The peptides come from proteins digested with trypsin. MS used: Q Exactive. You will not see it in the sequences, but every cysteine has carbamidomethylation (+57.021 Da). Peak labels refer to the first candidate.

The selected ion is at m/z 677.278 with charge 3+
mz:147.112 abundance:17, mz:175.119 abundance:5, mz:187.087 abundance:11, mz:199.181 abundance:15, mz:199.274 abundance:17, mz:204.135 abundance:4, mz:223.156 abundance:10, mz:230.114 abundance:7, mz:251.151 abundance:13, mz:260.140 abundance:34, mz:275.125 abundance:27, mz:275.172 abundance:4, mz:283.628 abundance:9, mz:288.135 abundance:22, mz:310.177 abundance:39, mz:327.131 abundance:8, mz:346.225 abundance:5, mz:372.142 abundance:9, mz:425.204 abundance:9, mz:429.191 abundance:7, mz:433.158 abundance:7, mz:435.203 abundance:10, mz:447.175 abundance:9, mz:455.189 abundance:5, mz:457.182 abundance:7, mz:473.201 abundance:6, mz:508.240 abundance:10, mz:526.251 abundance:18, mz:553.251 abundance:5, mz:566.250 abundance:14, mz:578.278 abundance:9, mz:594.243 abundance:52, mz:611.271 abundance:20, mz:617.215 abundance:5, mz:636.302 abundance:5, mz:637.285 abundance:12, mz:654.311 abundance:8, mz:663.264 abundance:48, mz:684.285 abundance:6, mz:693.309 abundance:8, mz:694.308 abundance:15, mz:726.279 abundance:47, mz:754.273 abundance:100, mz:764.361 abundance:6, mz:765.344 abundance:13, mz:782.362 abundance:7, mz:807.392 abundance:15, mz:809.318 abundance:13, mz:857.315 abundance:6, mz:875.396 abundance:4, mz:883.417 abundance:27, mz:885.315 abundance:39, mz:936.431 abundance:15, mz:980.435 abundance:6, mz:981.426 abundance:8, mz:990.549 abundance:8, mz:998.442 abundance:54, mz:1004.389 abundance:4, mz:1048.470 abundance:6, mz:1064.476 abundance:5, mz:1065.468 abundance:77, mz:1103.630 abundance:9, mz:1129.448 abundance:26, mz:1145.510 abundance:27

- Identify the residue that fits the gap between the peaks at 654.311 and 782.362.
  The gap comes to 128.051. The residue that fits is glutamine (Q), residue mass 128.059.

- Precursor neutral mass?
  2028.812 Da; that is (m/z − 1.00728) times 3.

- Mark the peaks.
  147.112 -> y1 +K, 310.177 -> y2 +Y, 425.204 -> y3 +D, 526.251 -> y4 +T, 654.311 -> y5 +Q, 782.362 -> y6 +Q, 883.417 -> y7 +T, 998.442 -> y8 +D, 1145.510 -> y9 +F, 275.125 -> b2 +HH, 447.175 -> b4 +DG, 594.243 -> b5 +F, 754.273 -> b6 +C, 885.315 -> b7 +M, 508.240 -> y4-H2O, 636.302 -> y5-H2O, 637.285 -> y5-NH3, 764.361 -> y6-H2O, 765.344 -> y6-NH3, 980.435 -> y8-H2O, 981.426 -> y8-NH3, 372.142 -> b3-H2O, 566.250 -> a5, 726.279 -> a6, 857.315 -> a7, 230.114 -> TQ internal, 457.182 -> HDGF internal, 473.201 -> DTQQ internal

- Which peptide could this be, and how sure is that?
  {"HHDGFCMFDTQQTDYK": 0.99}

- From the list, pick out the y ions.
  y1, y2, y3, y4, y5, y6, y7, y8 and y9.

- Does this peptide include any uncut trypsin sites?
  Zero.

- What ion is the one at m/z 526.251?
  Assignment for m/z 526.251: y4, i.e. the last 4 residues (TDYK), charge 1+.